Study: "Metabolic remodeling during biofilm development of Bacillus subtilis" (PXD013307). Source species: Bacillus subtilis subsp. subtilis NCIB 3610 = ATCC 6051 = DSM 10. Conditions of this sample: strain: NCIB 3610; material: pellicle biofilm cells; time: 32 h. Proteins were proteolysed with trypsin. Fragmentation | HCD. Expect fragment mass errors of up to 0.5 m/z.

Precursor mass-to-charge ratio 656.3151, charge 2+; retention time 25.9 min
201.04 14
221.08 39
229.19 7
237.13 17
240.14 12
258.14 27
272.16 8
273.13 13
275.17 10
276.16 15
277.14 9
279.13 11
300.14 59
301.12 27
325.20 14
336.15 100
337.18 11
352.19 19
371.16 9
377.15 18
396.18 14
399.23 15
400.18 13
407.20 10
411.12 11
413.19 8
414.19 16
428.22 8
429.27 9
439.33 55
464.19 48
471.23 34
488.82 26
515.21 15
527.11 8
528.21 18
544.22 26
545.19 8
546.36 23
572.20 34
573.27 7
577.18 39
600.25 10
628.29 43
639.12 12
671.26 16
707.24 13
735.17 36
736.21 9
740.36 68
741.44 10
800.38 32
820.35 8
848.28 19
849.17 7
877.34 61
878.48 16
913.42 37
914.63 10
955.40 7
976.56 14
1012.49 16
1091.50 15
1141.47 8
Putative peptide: GYDVHYISTEK
Match confidence: high
PTMs: none
Theoretical neutral mass: 1310.6143 Da
Precursor mass error: +1.0 ppm
Matched intensity: 58%
Backbone bonds with an ion: 9 of 10
From protein: Uncharacterized UDP-glucosyltransferase YdhE (ydhE, O05496)
Residues: 29-39
Stretches of unproven order: E10-K11
Labelled peaks: b(3)+ = 336.15 | y(6)+ = 740.36 | y(7)+ = 877.34 | y(7)++ = 439.33 | y(4)+ = 464.19 | y(10)++ = 628.29 | b(2)+ = 221.08 | y(5)+ = 577.18 | b(6)+ = 735.17 | b(5)+ = 572.20 | y(2)-H2O+ = 258.14 | y(8)++ = 488.82 | a(5)+ = 544.22 | y(9)++ = 546.36 | b(7)+ = 848.28 | y(3)+ = 377.15 | y(7)+ iso1 = 878.48 | y(2)+ = 276.16 | y(9)+ = 1091.50 | y(8)+ = 976.56 | a(6)+ = 707.24 | a(4)+ = 407.20 | y(6)+ iso1 = 741.44 | b(6)+ iso1 = 736.21 | a(7)+ = 820.35 | b(5)+ iso1 = 573.27 | b(7)+ iso1 = 849.17